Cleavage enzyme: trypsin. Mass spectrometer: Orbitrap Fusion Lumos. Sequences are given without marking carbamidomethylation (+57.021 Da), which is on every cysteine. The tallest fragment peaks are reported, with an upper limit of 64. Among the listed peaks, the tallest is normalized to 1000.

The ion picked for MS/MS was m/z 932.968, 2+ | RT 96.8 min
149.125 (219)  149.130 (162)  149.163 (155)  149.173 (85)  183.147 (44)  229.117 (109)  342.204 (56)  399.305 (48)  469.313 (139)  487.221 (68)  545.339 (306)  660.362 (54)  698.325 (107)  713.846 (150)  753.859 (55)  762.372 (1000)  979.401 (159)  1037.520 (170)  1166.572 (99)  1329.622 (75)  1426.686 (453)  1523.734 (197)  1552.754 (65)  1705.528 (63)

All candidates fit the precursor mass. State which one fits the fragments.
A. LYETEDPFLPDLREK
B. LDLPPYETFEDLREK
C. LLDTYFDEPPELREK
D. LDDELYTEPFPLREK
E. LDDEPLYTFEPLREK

Option: B; peptide: LDLPPYETFEDLREK. b and y ion matches: 2 for A, 11 for B, 4 for C, 2 for D and 2 for E.

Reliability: 99%
Labelled peaks:
b2 229.117
b3 342.204
internal PPYE 487.221
y4 545.339
y5 660.362
y11^2+ 713.846
y12-NH3^2+ 753.859
y12^2+ 762.372
y8 1037.520
y9 1166.572
y10 1329.622
y11 1426.686
y12 1523.734